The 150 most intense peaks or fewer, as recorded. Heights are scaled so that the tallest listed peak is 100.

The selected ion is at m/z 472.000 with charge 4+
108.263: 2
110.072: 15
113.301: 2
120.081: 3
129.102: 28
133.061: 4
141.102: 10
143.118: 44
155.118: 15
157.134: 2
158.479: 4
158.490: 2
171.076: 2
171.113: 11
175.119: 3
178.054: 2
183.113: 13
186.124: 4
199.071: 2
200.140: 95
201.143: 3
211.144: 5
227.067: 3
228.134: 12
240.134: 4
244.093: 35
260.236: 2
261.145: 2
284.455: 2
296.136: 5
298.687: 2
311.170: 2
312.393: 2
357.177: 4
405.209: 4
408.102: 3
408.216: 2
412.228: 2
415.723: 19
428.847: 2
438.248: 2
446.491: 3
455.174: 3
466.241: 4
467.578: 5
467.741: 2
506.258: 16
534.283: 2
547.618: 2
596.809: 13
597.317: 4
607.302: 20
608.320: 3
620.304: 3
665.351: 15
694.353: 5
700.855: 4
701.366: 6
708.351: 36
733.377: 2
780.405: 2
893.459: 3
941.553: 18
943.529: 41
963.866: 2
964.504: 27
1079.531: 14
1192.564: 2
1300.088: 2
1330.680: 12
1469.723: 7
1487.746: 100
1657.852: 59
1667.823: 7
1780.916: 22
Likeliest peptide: NIGISAHIDAGKTTTTER
Match probability: 99%
Alternative assignments: none
Modifications: none
Molecular formula: C78H133N25O29
Matched intensity: 64%
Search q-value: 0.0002
From protein: Elongation factor G (fusA, P0A6N0)
Residues: 12-29
Measured neutral mass: 1883.971 Da
Annotated peaks:
110.072  immonium H
143.118  IG-28 internal
171.113  IG internal
175.119  y1
186.124  GK internal
200.140  a2
201.143  a2 iso1
228.134  b2
244.093  DAG internal
296.136  SAH internal
357.177  IDAG internal
405.209  y3
467.578  y13^3+
467.741  parent-17^4+
506.258  y4
534.283  y15^3+
596.809  y11^2+
607.302  y5
700.855  y13^2+
708.351  y6
893.459  y8
964.504  y9
1079.531  y10
1469.723  y14-18
1487.746  y14
1657.852  y16

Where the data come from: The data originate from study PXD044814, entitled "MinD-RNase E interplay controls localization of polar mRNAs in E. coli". Source species: Escherichia coli. Digestion enzyme: trypsin. The mass spectrometer used for acquisition was Q Exactive Plus. These are deconvoluted peaks, so an ion of higher charge, the precursor included, can appear at its 1+ m/z.